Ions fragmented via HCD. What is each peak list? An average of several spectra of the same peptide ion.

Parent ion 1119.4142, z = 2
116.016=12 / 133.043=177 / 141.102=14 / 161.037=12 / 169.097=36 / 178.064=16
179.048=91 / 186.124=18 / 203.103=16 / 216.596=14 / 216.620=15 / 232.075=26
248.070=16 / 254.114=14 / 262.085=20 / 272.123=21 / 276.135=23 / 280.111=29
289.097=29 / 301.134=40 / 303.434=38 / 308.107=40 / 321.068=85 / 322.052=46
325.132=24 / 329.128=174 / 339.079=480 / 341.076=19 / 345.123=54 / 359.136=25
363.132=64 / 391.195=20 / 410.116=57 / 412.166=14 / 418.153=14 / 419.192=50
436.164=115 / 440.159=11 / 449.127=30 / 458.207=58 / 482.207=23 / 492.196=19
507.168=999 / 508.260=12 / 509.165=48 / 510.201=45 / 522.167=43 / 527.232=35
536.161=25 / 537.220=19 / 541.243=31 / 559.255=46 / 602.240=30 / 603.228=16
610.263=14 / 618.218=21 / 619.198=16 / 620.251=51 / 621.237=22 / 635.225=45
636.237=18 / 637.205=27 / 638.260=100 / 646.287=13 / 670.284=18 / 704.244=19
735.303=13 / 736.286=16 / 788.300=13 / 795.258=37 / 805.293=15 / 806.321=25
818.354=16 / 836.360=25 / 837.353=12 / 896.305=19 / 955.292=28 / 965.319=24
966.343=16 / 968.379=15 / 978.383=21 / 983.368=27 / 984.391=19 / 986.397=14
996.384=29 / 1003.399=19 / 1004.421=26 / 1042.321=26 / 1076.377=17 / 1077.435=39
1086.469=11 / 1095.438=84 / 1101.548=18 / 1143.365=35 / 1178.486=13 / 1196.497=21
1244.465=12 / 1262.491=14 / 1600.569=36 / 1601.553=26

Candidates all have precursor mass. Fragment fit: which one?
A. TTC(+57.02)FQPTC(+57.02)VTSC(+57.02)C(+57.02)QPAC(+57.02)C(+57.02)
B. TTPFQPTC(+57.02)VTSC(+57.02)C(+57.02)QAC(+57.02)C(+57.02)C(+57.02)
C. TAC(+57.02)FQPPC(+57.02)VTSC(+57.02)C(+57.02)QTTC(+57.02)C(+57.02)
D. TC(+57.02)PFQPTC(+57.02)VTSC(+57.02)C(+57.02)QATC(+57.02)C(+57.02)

(A)

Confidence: 99%
Peaks accounted for: 133.043 (C(cam) immonium), 141.102 (internal-PA-CO), 161.037 (y1-H2O), 169.097 (internal-PA), 179.048 (y1), 203.103 (b2), 232.075 (internal-AC(+57.02)), 248.070 (internal-SC(+57.02)), 262.085 (internal-TC(+57.02)), 276.135 (internal-FQ), 280.111 (internal-C(+57.02)F-CO), 289.097 (internal-C(+57.02)Q), 308.107 (internal-C(+57.02)F), 321.068 (y2-H2O), 329.128 (internal-PAC(+57.02)), 339.079 (y2), 345.123 (b3-H2O), 359.136 (internal-PTC(+57.02)), 363.132 (b3), 410.116 (y3), 436.164 (internal-C(+57.02)FQ), 449.127 (internal-C(+57.02)C(+57.02)Q), 458.207 (internal-PTC(+57.02)V), 482.207 (a4), 492.196 (b4-H2O), 507.168 (y4), 510.201 (b4), 536.161 (internal-SC(+57.02)C(+57.02)Q), 537.220 (internal-TC(+57.02)FQ), 559.255 (internal-PTC(+57.02)VT), 610.263 (a5), 620.251 (b5-H2O), 621.237 (b5-NH3), 635.225 (y5), 636.237 (y5 iso1), 638.260 (b5), 646.287 (internal-PTC(+57.02)VTS), 795.258 (y6), 818.354 (b7-H2O), 836.360 (b7), 837.353 (b7 iso1), 955.292 (y7), 978.383 (b8-H2O), 996.384 (b8), 1042.321 (y8), 1143.365 (y9), 1178.486 (b10-H2O), 1196.497 (b10), 1600.569 (y13), 1601.553 (y13 iso1)